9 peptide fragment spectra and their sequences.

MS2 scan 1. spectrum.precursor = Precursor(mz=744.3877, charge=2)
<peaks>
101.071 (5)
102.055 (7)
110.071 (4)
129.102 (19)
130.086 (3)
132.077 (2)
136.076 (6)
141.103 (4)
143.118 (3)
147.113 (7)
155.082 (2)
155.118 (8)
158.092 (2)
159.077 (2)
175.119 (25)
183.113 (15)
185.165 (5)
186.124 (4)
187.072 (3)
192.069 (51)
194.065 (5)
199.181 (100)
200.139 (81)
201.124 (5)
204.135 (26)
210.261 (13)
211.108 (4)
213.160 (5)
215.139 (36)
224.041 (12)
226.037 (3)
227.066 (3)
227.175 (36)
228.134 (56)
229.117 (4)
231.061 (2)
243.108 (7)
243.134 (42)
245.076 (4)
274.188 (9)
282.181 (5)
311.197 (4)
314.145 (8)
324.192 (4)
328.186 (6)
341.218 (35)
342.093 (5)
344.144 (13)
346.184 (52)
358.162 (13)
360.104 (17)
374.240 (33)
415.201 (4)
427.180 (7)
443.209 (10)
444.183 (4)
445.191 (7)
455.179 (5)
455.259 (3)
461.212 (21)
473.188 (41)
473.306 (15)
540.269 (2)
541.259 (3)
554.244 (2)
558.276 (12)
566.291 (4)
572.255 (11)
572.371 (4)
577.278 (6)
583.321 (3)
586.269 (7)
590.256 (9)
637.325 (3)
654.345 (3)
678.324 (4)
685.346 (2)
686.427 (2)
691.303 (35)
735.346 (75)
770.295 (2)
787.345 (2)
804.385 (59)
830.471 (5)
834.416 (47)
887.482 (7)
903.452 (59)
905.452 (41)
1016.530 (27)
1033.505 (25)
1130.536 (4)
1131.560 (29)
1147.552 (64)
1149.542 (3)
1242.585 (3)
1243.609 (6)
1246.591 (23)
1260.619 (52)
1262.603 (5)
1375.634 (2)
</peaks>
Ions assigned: 175.119 is y(1) +R | 274.188 is y(2) +V | 577.278 is y(4) +C[+71.0371]E | 678.324 is y(5) +T | 735.346 is y(6) +G | 834.416 is y(7) +V | 905.452 is y(8) +A | 1033.505 is y(9) +Q | 1147.552 is y(10) +N | 228.134 is b(2) +NL | 341.218 is b(3) +L | 455.259 is b(4) +N | 583.321 is b(5) +Q | 158.092 is y(1)-NH3 | 1130.536 is y(10)-NH3 | 1243.609 is y(11)-NH3 | 211.108 is b(2)-NH3 | 324.192 is b(3)-NH3 | 566.291 is b(5)-NH3 | 637.325 is b(6)-NH3 | 200.139 is a(2) | 314.145 is internal NQA | 101.071 is Imm-Q | 102.055 is Imm-E
Candidates, best first:
1) NLLNQAVGTC[+71.0371]EVR (0.90)
From protein: Deferrochelatase (efeB, P39597) | Precursor neutral mass: 1486.761 Da

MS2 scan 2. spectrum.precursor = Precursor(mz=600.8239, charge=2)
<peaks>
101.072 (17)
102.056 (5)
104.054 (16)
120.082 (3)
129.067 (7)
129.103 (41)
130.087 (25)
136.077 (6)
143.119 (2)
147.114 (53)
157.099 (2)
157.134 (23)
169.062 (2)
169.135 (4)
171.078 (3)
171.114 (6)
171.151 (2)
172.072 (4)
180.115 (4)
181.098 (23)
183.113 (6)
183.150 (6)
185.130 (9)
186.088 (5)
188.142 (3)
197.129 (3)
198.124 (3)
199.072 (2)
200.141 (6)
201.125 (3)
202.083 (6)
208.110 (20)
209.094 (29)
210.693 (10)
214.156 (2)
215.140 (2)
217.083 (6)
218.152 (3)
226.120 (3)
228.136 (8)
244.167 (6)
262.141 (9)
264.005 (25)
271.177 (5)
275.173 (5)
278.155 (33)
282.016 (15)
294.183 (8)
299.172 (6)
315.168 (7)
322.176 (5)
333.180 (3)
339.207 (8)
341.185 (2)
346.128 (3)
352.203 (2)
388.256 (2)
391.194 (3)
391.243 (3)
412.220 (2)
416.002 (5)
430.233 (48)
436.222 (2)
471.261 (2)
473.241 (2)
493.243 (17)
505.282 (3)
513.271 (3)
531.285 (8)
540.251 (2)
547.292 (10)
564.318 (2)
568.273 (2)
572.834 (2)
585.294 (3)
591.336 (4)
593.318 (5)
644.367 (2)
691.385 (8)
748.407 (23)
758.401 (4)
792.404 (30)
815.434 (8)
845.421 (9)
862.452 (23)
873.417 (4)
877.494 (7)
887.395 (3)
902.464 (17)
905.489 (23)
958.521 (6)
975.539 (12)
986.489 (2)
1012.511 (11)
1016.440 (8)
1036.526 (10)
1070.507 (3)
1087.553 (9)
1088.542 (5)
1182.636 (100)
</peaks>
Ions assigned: 147.114 is y(1) +K | 278.155 is y(2) +M | 391.243 is y(3) +I | 505.282 is y(4) +N | 691.385 is y(6) +VS | 748.407 is y(7) +G | 862.452 is y(8) +N | 975.539 is y(9) +I | 226.120 is b(2) +QP | 339.207 is b(3) +I | 129.103 is y(1)-H2O | 130.087 is y(1)-NH3 | 845.421 is y(8)-NH3 | 208.110 is b(2)-H2O | 209.094 is b(2)-NH3 | 322.176 is b(3)-NH3 | 436.222 is b(4)-NH3 | 493.243 is b(5)-NH3 | 792.404 is b(8)-H2O | 905.489 is b(9)-H2O | 1036.526 is b(10)-H2O | 101.072 is a(1) | 198.124 is a(2) | 315.168 is internal SNI | 104.054 is Imm-M
Candidates, best first:
1) QPINGVSNIMK (0.99)
Modified residues: none | Backbone bonds with an ion: 8 of 10 | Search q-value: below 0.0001 | From protein: Threonylcarbamoyladenosine tRNA methylthiotransferase MtaB (mtaB, P54462) | Precursor neutral mass: 1199.633 Da | Residues the ladder does not order: Q1-P2, V6-S7

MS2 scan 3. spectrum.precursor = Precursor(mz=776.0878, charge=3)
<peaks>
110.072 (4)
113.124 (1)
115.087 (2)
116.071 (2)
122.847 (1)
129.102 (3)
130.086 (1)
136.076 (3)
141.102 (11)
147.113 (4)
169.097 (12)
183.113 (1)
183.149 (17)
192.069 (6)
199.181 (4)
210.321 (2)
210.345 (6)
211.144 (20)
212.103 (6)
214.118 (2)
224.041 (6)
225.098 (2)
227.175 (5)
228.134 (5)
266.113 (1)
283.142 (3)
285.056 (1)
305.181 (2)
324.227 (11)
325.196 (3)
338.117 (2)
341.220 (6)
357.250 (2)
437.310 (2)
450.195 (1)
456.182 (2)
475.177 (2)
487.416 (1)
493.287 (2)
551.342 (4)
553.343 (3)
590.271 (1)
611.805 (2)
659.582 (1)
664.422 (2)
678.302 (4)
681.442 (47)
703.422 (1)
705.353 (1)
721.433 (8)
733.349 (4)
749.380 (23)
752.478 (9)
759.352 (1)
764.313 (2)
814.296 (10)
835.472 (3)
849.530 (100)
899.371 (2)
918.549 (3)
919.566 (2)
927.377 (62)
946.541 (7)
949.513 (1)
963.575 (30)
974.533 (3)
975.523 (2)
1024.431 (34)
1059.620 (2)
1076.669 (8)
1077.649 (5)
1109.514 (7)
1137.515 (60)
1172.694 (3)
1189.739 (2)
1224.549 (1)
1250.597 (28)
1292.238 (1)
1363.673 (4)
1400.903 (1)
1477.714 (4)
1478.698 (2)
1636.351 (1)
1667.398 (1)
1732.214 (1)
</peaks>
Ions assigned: 147.113 is y(1) +K | 357.250 is y(3) +PL | 681.442 is y(6) +PAR | 341.220 is y(6)^2 | 752.478 is y(7) +A | 849.530 is y(8) +P | 963.575 is y(9) +N | 1189.739 is y(11) +IL | 338.117 is b(2) +YC[+71.0371] | 475.177 is b(3) +H | 814.296 is b(6) +SHD | 927.377 is b(7) +I | 1024.431 is b(8) +P | 1137.515 is b(9) +I | 1250.597 is b(10) +I | 1363.673 is b(11) +L | 1477.714 is b(12) +N | 129.102 is y(1)-H2O | 130.086 is y(1)-NH3 | 946.541 is y(9)-NH3 | 1059.620 is y(10)-NH3 | 1109.514 is a(9) | 141.102 is internal PA-CO | 169.097 is internal PA | 183.149 is internal IP-CO | 199.181 is internal II-CO | 211.144 is internal IP | 212.103 is internal NP | 225.098 is internal HS | 227.175 is internal II | 228.134 is internal LN | 283.142 is internal NPA | 324.227 is internal IPI | 325.196 is internal PAR | 437.310 is internal IPII | 493.287 is internal PAPAR | 110.072 is Imm-H | 136.076 is Imm-Y
Candidates, best first:
1) YC[+71.0371]HSHDIPIILNPAPARPLK (0.90)
From protein: Ribokinase (rbsK, P36945) | Precursor neutral mass: 2325.242 Da

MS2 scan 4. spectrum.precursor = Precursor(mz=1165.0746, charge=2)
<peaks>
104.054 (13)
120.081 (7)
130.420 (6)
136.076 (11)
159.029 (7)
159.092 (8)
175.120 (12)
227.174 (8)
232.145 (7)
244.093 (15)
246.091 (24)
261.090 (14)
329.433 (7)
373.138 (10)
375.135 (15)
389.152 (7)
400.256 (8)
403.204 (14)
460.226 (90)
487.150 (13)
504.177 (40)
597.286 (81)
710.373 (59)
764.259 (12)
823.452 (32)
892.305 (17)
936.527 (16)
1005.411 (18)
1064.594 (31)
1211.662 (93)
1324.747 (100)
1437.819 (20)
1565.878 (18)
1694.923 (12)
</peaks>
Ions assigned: 175.120 is y(1) +R | 232.145 is y(2) +G | 403.204 is y(4) +GN | 460.226 is y(5) +G | 597.286 is y(6) +H | 710.373 is y(7) +L | 823.452 is y(8) +I | 936.527 is y(9) +I | 1064.594 is y(10) +Q | 1211.662 is y(11) +F | 1324.747 is y(12) +I | 1437.819 is y(13) +I | 1565.878 is y(14) +Q | 1694.923 is y(15) +E | 246.091 is b(2) +MN | 375.135 is b(3) +E | 504.177 is b(4) +E | 764.259 is b(6) +ME | 892.305 is b(7) +Q | 1005.411 is b(8) +I | 487.150 is b(4)-NH3 | 227.174 is internal II | 244.093 is internal NE | 261.090 is internal EM | 373.138 is internal NEE | 389.152 is internal MEQ | 104.054 is Imm-M | 120.081 is Imm-F
Candidates, best first:
1) MNEEMEQIIFQIILHGGNGR (0.99)
Modified residues: none | Backbone bonds with an ion: 17 of 19 | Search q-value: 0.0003 | From protein: Lichenan-specific phosphotransferase enzyme IIA component (licA, P46319) | Precursor neutral mass: 2328.135 Da | Residues the ladder does not order: M1-N2, G17-N18

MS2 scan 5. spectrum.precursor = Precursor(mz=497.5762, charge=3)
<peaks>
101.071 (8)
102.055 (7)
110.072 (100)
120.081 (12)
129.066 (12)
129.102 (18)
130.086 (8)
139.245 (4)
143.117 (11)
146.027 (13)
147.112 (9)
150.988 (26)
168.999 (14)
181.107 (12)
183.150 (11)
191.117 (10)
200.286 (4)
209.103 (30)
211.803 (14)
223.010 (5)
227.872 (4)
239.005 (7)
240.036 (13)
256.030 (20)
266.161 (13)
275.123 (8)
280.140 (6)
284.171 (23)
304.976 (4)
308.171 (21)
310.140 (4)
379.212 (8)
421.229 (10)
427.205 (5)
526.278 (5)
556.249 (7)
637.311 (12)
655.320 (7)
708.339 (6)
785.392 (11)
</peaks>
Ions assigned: 147.112 is y(1) +K | 284.171 is y(2) +H | 421.229 is y(3) +H | 637.311 is y(5) +TD | 708.339 is y(6) +A | 308.171 is b(3) +VAH | 379.212 is b(4) +A | 526.278 is b(5) +F | 655.320 is b(6) +E | 129.102 is y(1)-H2O | 130.086 is y(1)-NH3 | 266.161 is y(2)-H2O | 143.117 is a(2) | 181.107 is internal AH-CO | 209.103 is internal AH | 275.123 is internal HH | 280.140 is internal AHA | 427.205 is internal AHAF | 101.071 is Imm-Q | 102.055 is Imm-E | 110.072 is Imm-H | 120.081 is Imm-F
Candidates, best first:
1) VAHAFEQATDHHK (0.99)
Modified residues: none | Backbone bonds with an ion: 9 of 12 | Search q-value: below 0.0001 | From protein: Glutamyl-tRNA(Gln) amidotransferase subunit A (gatA, O06491) | Precursor neutral mass: 1489.707 Da | Residues the ladder does not order: V1-H3, T9-D10

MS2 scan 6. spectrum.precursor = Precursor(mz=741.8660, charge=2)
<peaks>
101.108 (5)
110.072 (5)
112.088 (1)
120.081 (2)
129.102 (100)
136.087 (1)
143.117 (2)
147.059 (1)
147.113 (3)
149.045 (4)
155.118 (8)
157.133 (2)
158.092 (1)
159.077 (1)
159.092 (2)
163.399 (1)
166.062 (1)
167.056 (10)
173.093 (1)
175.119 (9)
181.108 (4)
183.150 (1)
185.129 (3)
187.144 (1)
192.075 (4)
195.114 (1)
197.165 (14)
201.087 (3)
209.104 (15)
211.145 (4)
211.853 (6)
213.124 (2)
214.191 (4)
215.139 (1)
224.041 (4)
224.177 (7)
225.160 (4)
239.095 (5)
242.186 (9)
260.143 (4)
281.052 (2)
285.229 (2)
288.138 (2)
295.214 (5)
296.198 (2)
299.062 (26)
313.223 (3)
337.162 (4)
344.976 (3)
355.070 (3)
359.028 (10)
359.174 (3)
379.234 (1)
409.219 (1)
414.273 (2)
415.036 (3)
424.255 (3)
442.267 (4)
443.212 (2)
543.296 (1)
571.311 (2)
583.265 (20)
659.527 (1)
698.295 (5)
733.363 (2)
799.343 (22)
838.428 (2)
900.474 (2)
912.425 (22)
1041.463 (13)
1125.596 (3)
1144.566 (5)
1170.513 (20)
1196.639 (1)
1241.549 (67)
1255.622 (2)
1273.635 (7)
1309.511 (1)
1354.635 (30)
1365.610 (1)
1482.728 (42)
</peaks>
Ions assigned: 175.119 is y(1) +R | 409.219 is y(3) +SF | 583.265 is y(4) +C[+71.0371] | 698.295 is y(5) +D | 799.343 is y(6) +T | 912.425 is y(7) +L | 1041.463 is y(8) +E | 1170.513 is y(9) +E | 1241.549 is y(10) +A | 1354.635 is y(11) +L | 242.186 is b(2) +KL | 313.223 is b(3) +A | 442.267 is b(4) +E | 571.311 is b(5) +E | 900.474 is b(8) +LTD | 158.092 is y(1)-NH3 | 224.177 is b(2)-H2O | 225.160 is b(2)-NH3 | 295.214 is b(3)-H2O | 296.198 is b(3)-NH3 | 424.255 is b(4)-H2O | 101.108 is a(1) | 214.191 is a(2) | 285.229 is a(3) | 414.273 is a(4) | 733.363 is precursor-NH3^2 | 1482.728 is precursor | 157.133 is internal LA-CO | 173.093 is internal AE-CO | 185.129 is internal LA | 187.144 is internal LT-CO | 201.087 is internal AE | 215.139 is internal LT | 443.212 is internal LAEE | 112.088 is Imm-R-NH3 | 120.081 is Imm-F
Candidates, best first:
1) KLAEELTDC[+71.0371]SFR (0.90)
From protein: Uncharacterized EAL-domain containing protein YkuI (ykuI, O35014) | Precursor neutral mass: 1481.717 Da

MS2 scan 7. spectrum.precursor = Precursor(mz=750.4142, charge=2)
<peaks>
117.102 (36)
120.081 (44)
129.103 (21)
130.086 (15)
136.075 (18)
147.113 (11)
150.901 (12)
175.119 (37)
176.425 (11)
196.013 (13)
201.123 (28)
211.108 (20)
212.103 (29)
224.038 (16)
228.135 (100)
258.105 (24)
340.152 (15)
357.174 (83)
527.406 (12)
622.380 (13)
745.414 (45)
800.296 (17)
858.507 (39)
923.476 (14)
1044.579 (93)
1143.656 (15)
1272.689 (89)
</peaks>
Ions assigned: 175.119 is y(1) +R | 745.414 is y(6) | 858.507 is y(7) +L | 1044.579 is y(8) +W | 1143.656 is y(9) +V | 1272.689 is y(10) +E | 228.135 is b(2) +VQ | 357.174 is b(3) +E | 211.108 is b(2)-NH3 | 340.152 is b(3)-NH3 | 201.123 is internal LS | 258.105 is internal QE
Candidates, best first:
1) VQEVWLSIQLER (0.99)
Modified residues: none | Backbone bonds with an ion: 6 of 11 | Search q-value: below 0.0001 | From protein: Penicillin-binding protein 1A/1B (ponA, P39793) | Precursor neutral mass: 1498.814 Da | Residues the ladder does not order: V1-Q2, S7-E11

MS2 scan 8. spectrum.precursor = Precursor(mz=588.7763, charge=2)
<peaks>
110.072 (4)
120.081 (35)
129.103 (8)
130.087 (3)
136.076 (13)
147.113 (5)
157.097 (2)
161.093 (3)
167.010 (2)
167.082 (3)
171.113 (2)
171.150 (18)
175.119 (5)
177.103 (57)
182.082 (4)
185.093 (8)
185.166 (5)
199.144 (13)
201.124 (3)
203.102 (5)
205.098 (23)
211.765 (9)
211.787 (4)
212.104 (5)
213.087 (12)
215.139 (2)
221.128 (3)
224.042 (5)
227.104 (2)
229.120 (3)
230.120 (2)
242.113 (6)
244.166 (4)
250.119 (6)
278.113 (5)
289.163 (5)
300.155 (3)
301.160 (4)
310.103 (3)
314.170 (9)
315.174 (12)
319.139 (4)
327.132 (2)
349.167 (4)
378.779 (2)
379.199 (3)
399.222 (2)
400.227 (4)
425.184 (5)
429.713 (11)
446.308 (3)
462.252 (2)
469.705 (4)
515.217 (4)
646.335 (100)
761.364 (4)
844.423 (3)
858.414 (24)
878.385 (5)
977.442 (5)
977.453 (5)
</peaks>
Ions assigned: 175.119 is y(1) +R | 349.167 is y(2) +C[+71.0371] | 462.252 is y(3) +I | 646.335 is y(5) +PS | 761.364 is y(6) +D | 858.414 is y(7) +P | 429.713 is y(7)^2 | 205.098 is b(2) +GF | 319.139 is b(3) +N | 177.103 is a(2) | 157.097 is internal PS-CO | 167.082 is internal PS-H2O | 185.093 is internal PS | 201.124 is internal SI | 212.104 is internal NP | 213.087 is internal PD | 327.132 is internal NPD | 120.081 is Imm-F
Candidates, best first:
1) GFNPDPSIC[+71.0371]R (0.90)
From protein: Beta-xylosidase (xynB, P94489) | Precursor neutral mass: 1175.538 Da

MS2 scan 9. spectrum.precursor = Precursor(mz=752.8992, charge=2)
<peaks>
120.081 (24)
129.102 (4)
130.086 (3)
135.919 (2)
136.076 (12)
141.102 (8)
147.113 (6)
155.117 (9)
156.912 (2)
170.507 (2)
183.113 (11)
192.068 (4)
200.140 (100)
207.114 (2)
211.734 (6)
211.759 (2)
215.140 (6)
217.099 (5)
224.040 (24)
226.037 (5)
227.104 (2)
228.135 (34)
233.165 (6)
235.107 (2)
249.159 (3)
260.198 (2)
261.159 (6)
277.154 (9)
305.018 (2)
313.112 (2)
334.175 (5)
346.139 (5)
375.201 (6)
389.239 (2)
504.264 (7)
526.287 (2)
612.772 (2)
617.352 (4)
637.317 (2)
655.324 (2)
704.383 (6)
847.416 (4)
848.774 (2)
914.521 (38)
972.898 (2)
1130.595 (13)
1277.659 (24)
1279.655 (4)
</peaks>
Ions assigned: 147.113 is y(1) +K | 260.198 is y(2) +I | 389.239 is y(3) +E | 504.264 is y(4) +D | 617.352 is y(5) +I | 704.383 is y(6) +S | 914.521 is y(8) +PL | 1130.595 is y(10) +SE | 1277.659 is y(11) +F | 228.135 is b(2) +NI | 375.201 is b(3) +F | 129.102 is y(1)-H2O | 130.086 is y(1)-NH3 | 200.140 is a(2) | 207.114 is internal FS-CO | 217.099 is internal FS-H2O | 227.104 is internal EP | 233.165 is internal IF-CO | 235.107 is internal FS | 261.159 is internal IF | 526.287 is internal PLSID | 120.081 is Imm-F
Candidates, best first:
1) NIFSEPLSIDEIK (0.99)
Modified residues: none | Backbone bonds with an ion: 9 of 12 | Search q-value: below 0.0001 | From protein: Global transcriptional regulator Spx (spx, O31602) | Precursor neutral mass: 1503.784 Da | Residues the ladder does not order: N1-I2, S4-E5, P6-L7

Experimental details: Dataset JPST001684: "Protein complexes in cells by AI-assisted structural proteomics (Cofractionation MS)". Material from Bacillus subtilis subsp. subtilis str. 168 was analysed. The proteins were cleaved with trypsin. The mass spectrometer used for acquisition was Q Exactive.